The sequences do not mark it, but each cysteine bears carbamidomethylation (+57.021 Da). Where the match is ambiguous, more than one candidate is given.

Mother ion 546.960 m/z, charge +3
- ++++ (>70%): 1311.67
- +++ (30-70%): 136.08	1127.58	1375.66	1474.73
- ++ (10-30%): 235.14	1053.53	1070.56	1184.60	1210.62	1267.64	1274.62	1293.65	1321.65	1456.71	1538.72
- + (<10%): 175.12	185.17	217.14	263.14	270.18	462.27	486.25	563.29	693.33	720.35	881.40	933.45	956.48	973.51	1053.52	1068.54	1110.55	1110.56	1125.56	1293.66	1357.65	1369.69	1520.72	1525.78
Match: no peptide assigned

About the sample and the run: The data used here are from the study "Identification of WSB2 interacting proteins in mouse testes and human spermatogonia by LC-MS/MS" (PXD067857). Species in the dataset: Homo sapiens and Mus musculus. Digestion of the proteins employed trypsin. Instrument | Orbitrap Fusion Lumos. The peak lists were processed by MaxQuant, which moves fragments of known charge to their 1+ m/z.